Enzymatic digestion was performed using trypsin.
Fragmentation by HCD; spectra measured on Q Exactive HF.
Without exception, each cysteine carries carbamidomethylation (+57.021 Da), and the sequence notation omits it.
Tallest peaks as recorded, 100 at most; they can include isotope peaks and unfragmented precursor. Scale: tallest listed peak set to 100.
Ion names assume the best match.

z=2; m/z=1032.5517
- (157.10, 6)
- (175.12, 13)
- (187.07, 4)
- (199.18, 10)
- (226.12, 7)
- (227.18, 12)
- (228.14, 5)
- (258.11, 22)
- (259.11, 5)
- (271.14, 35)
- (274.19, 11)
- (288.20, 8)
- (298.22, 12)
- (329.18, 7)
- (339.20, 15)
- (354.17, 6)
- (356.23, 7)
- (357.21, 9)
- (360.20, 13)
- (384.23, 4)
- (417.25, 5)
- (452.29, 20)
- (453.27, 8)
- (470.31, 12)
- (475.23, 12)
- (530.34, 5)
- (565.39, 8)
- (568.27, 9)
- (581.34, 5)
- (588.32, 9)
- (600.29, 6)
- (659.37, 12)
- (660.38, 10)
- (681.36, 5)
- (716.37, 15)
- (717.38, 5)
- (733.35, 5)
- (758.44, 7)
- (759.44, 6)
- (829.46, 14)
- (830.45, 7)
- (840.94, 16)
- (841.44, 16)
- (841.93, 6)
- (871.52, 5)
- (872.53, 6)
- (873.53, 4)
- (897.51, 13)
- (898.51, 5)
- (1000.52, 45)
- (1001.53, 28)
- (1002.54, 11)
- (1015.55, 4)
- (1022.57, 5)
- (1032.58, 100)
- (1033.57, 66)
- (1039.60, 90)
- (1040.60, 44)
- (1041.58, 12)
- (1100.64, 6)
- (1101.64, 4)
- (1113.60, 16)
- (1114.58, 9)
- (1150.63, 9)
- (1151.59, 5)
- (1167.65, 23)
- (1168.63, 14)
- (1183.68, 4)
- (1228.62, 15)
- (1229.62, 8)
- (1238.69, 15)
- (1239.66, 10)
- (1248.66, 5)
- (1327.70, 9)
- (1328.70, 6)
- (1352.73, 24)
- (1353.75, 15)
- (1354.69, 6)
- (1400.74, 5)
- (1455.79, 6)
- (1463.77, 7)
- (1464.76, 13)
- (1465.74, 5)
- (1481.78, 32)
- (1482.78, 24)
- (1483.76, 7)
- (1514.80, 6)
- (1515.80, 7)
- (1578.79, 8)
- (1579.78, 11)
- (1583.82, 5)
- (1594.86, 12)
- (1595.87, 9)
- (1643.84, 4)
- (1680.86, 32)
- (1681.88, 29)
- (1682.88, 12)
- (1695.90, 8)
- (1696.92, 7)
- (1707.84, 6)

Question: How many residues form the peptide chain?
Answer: The peptide is 20 residues long.

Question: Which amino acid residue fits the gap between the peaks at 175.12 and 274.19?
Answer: The gap is 99.07, which matches valine (V), residue mass 99.07.

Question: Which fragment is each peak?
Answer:
175.12 y1
274.19 y2
733.35 y6
1000.52 y9
1113.60 y10
1228.62 y11
1327.70 y12
1583.82 y15
1680.86 y16
840.94 y16 2+
157.10 b2
271.14 b3
384.23 b4
1400.74 b15-H2O
356.23 a4
226.12 internal PGA
339.20 internal LPGA
568.27 internal PGAQVD
841.44 y16 2+ isotope
1001.53 y9 isotope
1002.54 y9 2nd isotope
1229.62 y11 isotope
1328.70 y12 isotope

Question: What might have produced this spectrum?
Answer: GVNLPGAQVDLPGLSEQDVR (high, 99%)
Likely interfering peptide: IIAATIENAQPILQIDNAR (2+), giving b2 227.18, b3 298.22, y3 360.20, y4 475.23, y5 588.32, y6 716.37, y7 829.46, b9 897.51, y9 1039.60, y10 1167.65, y11 1238.69, y12 1352.73, y13 1481.78, y14 1594.86